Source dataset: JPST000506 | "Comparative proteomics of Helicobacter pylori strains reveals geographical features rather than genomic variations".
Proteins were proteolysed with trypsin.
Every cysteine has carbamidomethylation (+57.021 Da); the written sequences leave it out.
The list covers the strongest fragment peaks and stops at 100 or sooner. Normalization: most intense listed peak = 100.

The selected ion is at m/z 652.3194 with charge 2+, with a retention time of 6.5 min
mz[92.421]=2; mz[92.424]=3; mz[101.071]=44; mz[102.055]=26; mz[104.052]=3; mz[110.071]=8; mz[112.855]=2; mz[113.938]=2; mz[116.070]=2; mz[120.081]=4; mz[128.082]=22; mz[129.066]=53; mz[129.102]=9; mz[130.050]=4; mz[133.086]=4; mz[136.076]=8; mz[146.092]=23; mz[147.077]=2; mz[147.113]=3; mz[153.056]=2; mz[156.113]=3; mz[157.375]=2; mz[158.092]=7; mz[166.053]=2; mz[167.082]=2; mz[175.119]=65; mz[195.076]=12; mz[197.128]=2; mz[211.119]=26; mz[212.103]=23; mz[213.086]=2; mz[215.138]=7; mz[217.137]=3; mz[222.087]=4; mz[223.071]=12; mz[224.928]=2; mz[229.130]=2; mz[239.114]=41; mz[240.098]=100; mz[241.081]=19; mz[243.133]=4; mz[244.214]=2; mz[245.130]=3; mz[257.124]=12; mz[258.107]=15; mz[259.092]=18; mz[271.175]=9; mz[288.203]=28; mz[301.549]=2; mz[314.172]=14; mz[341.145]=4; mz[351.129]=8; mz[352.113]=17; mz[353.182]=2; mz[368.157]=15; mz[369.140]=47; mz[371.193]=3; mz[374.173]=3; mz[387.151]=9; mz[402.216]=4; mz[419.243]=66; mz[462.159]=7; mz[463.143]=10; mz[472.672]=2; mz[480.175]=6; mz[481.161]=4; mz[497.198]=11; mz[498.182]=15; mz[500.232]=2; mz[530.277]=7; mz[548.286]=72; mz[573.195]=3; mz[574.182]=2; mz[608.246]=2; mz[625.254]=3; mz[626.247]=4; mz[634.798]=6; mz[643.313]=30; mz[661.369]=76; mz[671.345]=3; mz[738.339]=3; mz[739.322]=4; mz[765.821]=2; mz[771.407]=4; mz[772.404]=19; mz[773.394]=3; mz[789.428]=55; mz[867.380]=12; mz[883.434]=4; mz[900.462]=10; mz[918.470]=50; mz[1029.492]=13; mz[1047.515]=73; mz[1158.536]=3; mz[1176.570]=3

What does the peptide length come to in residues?
It has 10 residues.

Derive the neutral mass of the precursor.
Neutral mass = 2 × (m/z − 1.00728) = 1302.624 Da.

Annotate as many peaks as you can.
y1+ +R 175.119
y2+ +L 288.203
y3+ +M 419.243
y4+ +E 548.286
y5+ +L 661.369
y6+ +Q 789.428
y7+ +E 918.470
y8+ +E 1047.515
b2+ +QQ 257.124
y1-NH3+ 158.092
y2-NH3+ 271.175
y3-NH3+ 402.216
y4-H2O+ 530.277
y6-NH3+ 772.404
y7-H2O+ 900.462
y9-NH3+ 1158.536
b2-H2O+ 239.114
b2-NH3+ 240.098
b3-H2O+ 368.157
b3-NH3+ 369.140
b4-H2O+ 497.198
b4-NH3+ 498.182
b5-H2O+ 625.254
b6-H2O+ 738.339
b6-NH3+ 739.322
b7-H2O+ 867.380
a1+ 101.071
a2+ 229.130
prec-H2O++ 643.313
int LE-CO 215.138
int ML-CO 217.137
int EE-H2O 241.081
int LE 243.133
int ML 245.130
int QE 258.107
int EE 259.092
int EQL-H2O 353.182
int EQL 371.193
int LEM 374.173
int QEE 387.151
int EEQL 500.232
imm E 102.055
imm M 104.052

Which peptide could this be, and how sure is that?
QQEEQLEMLR (prob. 99%)

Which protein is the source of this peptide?
Caldesmon (AA973_05110, A0A1A9H9B8, Helicobacter pylori), residues 189 to 198 (shared; other genes: 37).

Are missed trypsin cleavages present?
No site was missed.